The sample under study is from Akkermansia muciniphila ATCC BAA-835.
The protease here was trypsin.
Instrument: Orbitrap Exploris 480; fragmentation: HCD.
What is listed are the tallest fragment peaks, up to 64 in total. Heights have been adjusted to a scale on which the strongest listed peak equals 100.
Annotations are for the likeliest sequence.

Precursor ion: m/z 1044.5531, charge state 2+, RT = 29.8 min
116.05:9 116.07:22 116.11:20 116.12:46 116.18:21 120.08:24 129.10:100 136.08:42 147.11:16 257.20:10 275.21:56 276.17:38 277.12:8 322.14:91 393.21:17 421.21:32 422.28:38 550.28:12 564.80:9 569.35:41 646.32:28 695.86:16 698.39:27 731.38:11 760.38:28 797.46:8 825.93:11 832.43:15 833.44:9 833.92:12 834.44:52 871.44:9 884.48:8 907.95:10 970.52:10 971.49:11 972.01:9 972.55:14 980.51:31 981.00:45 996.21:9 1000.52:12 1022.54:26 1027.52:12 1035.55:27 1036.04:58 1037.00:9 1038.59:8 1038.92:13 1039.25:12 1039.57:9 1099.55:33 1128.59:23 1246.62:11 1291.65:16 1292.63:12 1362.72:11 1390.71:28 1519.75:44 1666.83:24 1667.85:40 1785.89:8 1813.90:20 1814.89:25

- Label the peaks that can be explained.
  129.10 (y1-H2O); 322.14 (b3); 1036.04 (parent-NH3(2+)); 275.21 (y2); 834.44 (y14(2+)); 1519.75 (b14); 136.08 (Imm-Y); 569.35 (y4); 1667.85 (b15+i); 422.28 (y3); 276.17 (int FK); 421.21 (b4); 760.38 (b14(2+)); 646.32 (b12(2+)); 1390.71 (b13); 698.39 (y5); 1035.55 (parent-H2O(2+)); 120.08 (Imm-F); 1666.83 (b15); 1128.59 (b11); 1813.90 (b16); 393.21 (a4); 695.86 (b13(2+)); 147.11 (y1); 1291.65 (b12); 832.43 (b8); 1000.52 (b10); 833.92 (b15(2+)); 971.49 (b17(2+)); 1362.72 (a13); 731.38 (b7); 825.93 (y14-NH3(2+)); 257.20 (y2-H2O); 564.80 (b11(2+)); 1785.89 (a16); 277.12 (int EF); 797.46 (y6)

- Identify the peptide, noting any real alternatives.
  #1 TGYVPGRTPAQYVEFFKK (secure, 99%)

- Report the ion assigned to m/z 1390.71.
  The identity of the m/z 1390.71 peak is b13: the first 13 residues (TGYVPGRTPAQYV), charge 1+.

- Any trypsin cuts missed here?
  The chain stayed uncut after R7 and K17, which makes 2.